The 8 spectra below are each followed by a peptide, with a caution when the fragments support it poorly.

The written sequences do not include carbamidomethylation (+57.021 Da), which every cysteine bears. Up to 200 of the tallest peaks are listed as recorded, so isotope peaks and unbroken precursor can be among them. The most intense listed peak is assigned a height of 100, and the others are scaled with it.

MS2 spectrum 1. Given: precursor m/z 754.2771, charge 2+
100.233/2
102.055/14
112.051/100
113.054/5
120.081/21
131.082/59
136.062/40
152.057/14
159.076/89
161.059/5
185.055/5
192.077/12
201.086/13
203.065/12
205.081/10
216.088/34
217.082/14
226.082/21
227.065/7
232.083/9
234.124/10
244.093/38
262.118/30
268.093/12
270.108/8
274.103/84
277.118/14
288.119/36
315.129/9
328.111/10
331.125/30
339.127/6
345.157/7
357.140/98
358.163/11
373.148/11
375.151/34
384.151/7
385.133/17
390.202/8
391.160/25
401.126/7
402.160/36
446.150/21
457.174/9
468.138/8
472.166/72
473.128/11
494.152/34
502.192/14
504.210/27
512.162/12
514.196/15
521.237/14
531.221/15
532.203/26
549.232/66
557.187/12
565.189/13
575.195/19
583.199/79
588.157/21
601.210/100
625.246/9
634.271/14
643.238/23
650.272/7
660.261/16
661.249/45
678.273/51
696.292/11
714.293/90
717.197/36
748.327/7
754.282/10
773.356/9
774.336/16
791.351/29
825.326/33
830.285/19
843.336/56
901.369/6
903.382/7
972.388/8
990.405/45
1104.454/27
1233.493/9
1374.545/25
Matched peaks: 205.081 is y2 +DA, 473.128 is y4 +TS(+79.97), 588.157 is y5 +D, 717.197 is y6 +E, 830.285 is y7 +I, 159.076 is b2 +SA, 288.119 is b3 +E, 402.160 is b4 +N, 549.232 is b5 +F, 678.273 is b6 +E, 791.351 is b7 +I, 274.103 is y3-H3PO4, 375.151 is y4-H3PO4, 270.108 is b3-H2O, 384.151 is b4-H2O, 385.133 is b4-NH3, 531.221 is b5-H2O, 532.203 is b5-NH3, 660.261 is b6-H2O, 661.249 is b6-NH3, 773.356 is b7-H2O, 774.336 is b7-NH3, 903.382 is b8-NH3, 131.082 is a2, 521.237 is a5, 754.282 is precursor^2, 315.129 is internal AEN, 358.163 is internal IED, 373.148 is internal ENF-H2O, 390.202 is internal FEI, 391.160 is internal ENF, 102.055 is immonium E, 120.081 is immonium F
Best match: SAENFEIEDTS(+79.97)DA - 0.90; alternatively SAENFEIEDT(+79.97)SDA - 0.10

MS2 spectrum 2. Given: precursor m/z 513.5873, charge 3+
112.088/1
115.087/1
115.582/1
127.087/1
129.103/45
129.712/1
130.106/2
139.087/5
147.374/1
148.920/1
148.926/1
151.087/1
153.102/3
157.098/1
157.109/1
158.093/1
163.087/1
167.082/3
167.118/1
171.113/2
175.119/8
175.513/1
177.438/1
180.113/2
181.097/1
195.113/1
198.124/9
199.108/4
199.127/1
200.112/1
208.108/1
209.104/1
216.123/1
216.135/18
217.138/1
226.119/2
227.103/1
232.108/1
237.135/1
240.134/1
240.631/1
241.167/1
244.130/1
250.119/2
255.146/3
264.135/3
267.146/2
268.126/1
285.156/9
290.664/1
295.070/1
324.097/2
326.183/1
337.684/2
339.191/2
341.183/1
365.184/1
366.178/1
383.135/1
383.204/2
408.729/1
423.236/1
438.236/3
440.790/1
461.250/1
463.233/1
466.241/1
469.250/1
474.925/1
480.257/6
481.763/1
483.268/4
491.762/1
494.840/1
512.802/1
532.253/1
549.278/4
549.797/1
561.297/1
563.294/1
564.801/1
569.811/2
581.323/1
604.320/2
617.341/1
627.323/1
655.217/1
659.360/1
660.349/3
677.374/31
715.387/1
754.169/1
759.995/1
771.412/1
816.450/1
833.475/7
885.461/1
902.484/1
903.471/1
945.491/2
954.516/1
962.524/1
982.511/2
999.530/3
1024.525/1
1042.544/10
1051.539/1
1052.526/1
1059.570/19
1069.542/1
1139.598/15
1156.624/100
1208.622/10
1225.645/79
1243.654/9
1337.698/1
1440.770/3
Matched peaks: 175.119 is y1 +R, 483.268 is y4 +PPN, 290.664 is y5^2 +P, 677.374 is y6 +P, 339.191 is y6^2, 833.475 is y7 +R, 962.524 is y8 +E, 481.763 is y8^2, 1059.570 is y9 +P, 1156.624 is y10 +P, 216.135 is b2 +SK, 383.135 is b3 +S(+79.97), 157.109 is y1-H2O, 158.093 is y1-NH3, 466.241 is y4-NH3, 563.294 is y5-NH3, 660.349 is y6-NH3, 816.450 is y7-NH3, 408.729 is y7-NH3^2, 945.491 is y8-NH3, 1042.544 is y9-NH3, 1139.598 is y10-NH3, 569.811 is y10-H2O^2, 1225.645 is y11-H3PO4, 198.124 is b2-H2O, 199.108 is b2-NH3, 285.156 is b3-H3PO4, 240.134 is b5-H3PO4^2, 167.118 is internal PP-CO, 195.113 is internal PP, 227.103 is internal PE, 383.204 is internal PER, 480.257 is internal PPER, 112.088 is immonium R-NH3, 199.127 is b2-H2O 13C, 200.112 is b2-NH3 13C, 217.138 is b2 13C
Best match: SKS(+79.97)PPERPPPPNR - 0.85; alternatively S(+79.97)KSPPERPPPPNR - 0.15

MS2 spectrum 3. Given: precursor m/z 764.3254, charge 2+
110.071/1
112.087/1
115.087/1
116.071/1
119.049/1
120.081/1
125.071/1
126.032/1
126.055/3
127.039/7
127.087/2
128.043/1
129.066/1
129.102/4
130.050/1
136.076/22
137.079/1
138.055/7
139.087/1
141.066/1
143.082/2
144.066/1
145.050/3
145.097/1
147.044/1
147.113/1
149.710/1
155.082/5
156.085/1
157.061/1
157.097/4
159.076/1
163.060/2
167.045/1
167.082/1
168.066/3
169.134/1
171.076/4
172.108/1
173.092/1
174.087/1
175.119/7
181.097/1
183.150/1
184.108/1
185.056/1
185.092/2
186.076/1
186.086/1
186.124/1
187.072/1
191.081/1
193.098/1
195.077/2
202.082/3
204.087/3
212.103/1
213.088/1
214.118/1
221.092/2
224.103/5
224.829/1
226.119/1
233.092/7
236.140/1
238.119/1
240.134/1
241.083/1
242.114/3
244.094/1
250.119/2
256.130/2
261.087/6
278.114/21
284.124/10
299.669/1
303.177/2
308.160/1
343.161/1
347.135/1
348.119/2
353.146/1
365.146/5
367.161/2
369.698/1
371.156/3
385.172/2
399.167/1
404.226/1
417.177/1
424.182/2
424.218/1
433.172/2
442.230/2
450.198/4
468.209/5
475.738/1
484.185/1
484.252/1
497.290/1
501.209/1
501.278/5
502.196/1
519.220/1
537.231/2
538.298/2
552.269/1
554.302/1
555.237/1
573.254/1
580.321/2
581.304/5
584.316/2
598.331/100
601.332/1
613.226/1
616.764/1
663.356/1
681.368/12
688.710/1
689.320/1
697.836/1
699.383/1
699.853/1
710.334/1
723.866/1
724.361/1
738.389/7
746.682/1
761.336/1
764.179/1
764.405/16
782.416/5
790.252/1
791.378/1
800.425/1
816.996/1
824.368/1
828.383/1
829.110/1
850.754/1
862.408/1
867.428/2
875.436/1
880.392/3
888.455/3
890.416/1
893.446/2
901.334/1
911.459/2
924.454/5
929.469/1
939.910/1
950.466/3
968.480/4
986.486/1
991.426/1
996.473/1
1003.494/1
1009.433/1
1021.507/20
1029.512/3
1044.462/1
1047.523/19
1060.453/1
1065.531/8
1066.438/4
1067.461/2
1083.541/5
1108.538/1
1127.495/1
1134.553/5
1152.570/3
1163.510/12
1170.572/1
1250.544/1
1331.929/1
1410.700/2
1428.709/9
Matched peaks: 175.119 is y1 +R, 303.177 is y2 +Q, 404.226 is y3 +T, 501.278 is y4 +P, 598.331 is y5 +P, 880.392 is y7 +TT(+79.97), 1009.433 is y8 +E, 1163.510 is y10 +PG, 1250.544 is y11 +S, 278.114 is b2 +YN, 365.146 is b3 +S, 519.220 is b5 +PG, 484.252 is y4-NH3, 580.321 is y5-H2O, 581.304 is y5-NH3, 681.368 is y6-H3PO4, 761.336 is y6-H2O, 782.416 is y7-H3PO4, 911.459 is y8-H3PO4, 991.426 is y8-H2O, 968.480 is y9-H3PO4, 1065.531 is y10-H3PO4, 573.254 is y10-H2O^2, 1152.570 is y11-H3PO4, 616.764 is y11-H2O^2, 261.087 is b2-NH3, 347.135 is b3-H2O, 348.119 is b3-NH3, 501.209 is b5-H2O, 502.196 is b5-NH3, 1127.495 is b11-H3PO4, 250.119 is a2, 127.087 is internal PG-CO, 155.082 is internal PG, 157.097 is internal SP-CO, 159.076 is internal GE-CO, 167.082 is internal SP-H2O, 174.087 is internal NS-CO, 185.092 is internal SP, 187.072 is internal GE, 202.082 is internal NS, 224.103 is internal SPG-H2O, 242.114 is internal SPG, 284.124 is internal PGE, 371.156 is internal SPGE, 385.172 is internal PGET, 424.218 is internal PPTQ, 112.087 is immonium R-NH3, 136.076 is immonium Y, 137.079 is immonium Y 13C, 156.085 is internal PG 13C
Best match: YNSPGETT(+79.97)PPTQR - 0.95

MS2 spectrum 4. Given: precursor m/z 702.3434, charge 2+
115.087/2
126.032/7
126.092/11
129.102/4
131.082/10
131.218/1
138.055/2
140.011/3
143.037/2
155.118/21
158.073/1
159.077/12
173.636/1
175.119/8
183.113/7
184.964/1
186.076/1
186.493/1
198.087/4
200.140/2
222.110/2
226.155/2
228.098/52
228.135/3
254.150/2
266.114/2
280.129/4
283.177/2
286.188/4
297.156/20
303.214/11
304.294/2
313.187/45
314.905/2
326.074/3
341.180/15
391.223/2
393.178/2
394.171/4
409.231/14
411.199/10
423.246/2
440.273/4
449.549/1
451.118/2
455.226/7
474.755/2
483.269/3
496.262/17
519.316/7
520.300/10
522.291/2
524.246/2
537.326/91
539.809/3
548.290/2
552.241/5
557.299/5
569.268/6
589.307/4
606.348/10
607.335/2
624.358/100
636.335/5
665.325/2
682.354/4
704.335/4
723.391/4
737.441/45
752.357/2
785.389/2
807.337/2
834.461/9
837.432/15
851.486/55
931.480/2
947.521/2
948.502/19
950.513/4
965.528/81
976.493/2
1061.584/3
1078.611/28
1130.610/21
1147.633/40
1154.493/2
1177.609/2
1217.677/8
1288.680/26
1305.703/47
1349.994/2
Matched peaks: 303.214 is y2 +RK, 440.273 is y3 +H, 537.326 is y4 +P, 624.358 is y5 +S, 737.441 is y6 +L, 851.486 is y7 +N, 965.528 is y8 +N, 483.269 is y8^2, 1078.611 is y9 +L, 539.809 is y9^2, 159.077 is b2 +SA, 326.074 is b3 +S(+79.97), 129.102 is y1-H2O, 286.188 is y2-NH3, 423.246 is y3-NH3, 519.316 is y4-H2O, 520.300 is y4-NH3, 606.348 is y5-H2O, 607.335 is y5-NH3, 834.461 is y7-NH3, 947.521 is y8-H2O, 948.502 is y8-NH3, 474.755 is y8-NH3^2, 1061.584 is y9-NH3, 1147.633 is y10-H3PO4, 228.098 is b3-H3PO4, 341.180 is b4-H3PO4, 455.226 is b5-H3PO4, 569.268 is b6-H3PO4, 682.354 is b7-H3PO4, 131.082 is a2, 200.140 is internal LN-CO, 228.135 is internal LN, 391.223 is internal PHR
Best match: SAS(+79.97)LNNLSPHRK - 0.99

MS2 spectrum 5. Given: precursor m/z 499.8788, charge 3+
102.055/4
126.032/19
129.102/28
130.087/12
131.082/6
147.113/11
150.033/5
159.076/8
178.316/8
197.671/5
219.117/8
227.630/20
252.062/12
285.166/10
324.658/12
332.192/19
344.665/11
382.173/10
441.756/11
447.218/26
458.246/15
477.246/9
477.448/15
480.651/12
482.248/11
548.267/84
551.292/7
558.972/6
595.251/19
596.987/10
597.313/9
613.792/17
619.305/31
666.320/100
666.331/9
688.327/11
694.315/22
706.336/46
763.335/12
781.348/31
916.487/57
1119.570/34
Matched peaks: 147.113 is y1 +K, 131.082 is y2^2 +N, 332.192 is y3 +A, 447.218 is y4 +D, 548.267 is y5 +T, 619.305 is y6 +A, 706.336 is y7 +S, 129.102 is y1-H2O, 130.087 is y1-NH3, 688.327 is y7-H2O, 344.665 is y7-H2O^2, 595.251 is b6-H3PO4, 694.315 is b7-H3PO4, 781.348 is b8-H3PO4, 159.076 is internal SA, 102.055 is immonium E
Best match: ATHS(+79.97)ESVSATDANK - 0.45; alternatively ATHSES(+79.97)VSATDANK - 0.40; alternatively AT(+79.97)HSESVSATDANK - 0.10

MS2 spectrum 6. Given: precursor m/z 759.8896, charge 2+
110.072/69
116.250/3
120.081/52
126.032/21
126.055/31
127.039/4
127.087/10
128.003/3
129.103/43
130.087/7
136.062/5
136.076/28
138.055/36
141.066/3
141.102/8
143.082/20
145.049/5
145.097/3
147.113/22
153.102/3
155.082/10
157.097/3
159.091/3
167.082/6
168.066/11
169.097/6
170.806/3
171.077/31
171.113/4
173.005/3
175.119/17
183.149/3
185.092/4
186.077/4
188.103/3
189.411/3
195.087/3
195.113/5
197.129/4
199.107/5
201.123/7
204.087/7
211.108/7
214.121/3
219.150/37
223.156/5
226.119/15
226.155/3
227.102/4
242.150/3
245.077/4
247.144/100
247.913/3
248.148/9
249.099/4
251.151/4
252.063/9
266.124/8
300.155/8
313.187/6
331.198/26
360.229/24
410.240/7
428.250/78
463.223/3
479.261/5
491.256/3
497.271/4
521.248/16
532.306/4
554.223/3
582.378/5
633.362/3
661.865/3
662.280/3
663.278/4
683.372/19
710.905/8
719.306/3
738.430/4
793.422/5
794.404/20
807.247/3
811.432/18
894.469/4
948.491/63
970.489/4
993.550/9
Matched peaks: 147.113 is y1 +K, 331.198 is y3 +PS, 428.250 is y4 +P, 247.144 is b2 +VF, 360.229 is b3 +L, 738.430 is b6 +LHQ, 129.103 is y1-H2O, 130.087 is y1-NH3, 313.187 is y3-H2O, 410.240 is y4-H2O, 497.271 is y5-H3PO4, 683.372 is y7-H3PO4, 811.432 is y8-H3PO4, 948.491 is y9-H3PO4, 993.550 is b9-H3PO4, 219.150 is a2, 710.905 is precursor-H3PO4^2, 157.097 is internal PS-CO, 167.082 is internal PS-H2O, 185.092 is internal PS, 195.113 is internal PP, 223.156 is internal LH-CO, 251.151 is internal LH, 266.124 is internal HQ, 110.072 is immonium H, 120.081 is immonium F, 248.148 is b2 13C
Best match: VFLLHQSVS(+79.97)PPSK - 0.90; alternatively VFLLHQS(+79.97)VSPPSK - 0.10

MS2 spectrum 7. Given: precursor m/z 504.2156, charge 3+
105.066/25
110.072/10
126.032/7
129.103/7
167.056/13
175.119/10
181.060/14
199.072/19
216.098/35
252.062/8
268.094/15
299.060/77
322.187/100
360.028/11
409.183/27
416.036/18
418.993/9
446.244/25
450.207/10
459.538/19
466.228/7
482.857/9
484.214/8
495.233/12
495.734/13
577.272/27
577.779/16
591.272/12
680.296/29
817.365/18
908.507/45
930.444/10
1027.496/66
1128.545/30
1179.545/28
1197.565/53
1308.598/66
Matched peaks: 175.119 is y1 +R, 322.187 is y2 +F, 680.296 is y5 +QDD, 817.365 is y6 +H, 409.183 is y6^2, 930.444 is y7 +I, 1027.496 is y8 +P, 1128.545 is y9 +T, 216.098 is b2 +SQ, 1197.565 is y10-H3PO4, 199.072 is b2-NH3, 110.072 is immonium H
Best match: SQS(+79.97)TPIHQDDFR - 0.50; alternatively SQST(+79.97)PIHQDDFR - 0.45

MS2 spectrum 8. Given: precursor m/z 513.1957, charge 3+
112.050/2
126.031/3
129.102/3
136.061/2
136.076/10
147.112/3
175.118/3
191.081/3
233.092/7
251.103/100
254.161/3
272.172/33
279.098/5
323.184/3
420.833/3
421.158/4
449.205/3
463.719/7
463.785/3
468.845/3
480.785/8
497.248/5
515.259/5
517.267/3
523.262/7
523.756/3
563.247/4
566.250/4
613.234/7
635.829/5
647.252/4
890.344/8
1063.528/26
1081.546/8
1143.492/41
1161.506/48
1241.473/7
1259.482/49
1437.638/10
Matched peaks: 175.118 is y1 +R, 272.172 is y2 +P, 613.234 is y5 +SSS(+79.97), 1259.482 is y10, 279.098 is b2 +DY, 254.161 is y2-H2O, 421.158 is y3-H2O, 515.259 is y5-H3PO4, 1161.506 is y10-H3PO4, 1241.473 is y10-H2O, 251.103 is a2, 647.252 is internal PRS(+79.97)PE, 136.076 is immonium Y
Best match: DYPRS(+79.97)PESSS(+79.97)PR - 0.75; alternatively DYPRS(+79.97)PES(+79.97)SSPR - 0.05; alternatively DYPRS(+79.97)PESS(+79.97)SPR - 0.05

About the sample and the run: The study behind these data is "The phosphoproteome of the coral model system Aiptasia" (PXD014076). Derived from Exaiptasia diaphana. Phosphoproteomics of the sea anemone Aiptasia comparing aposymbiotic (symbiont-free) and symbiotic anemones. Cleaved with trypsin. Processing: isotope clusters collapsed and converted to charge 1; other peaks left as measured.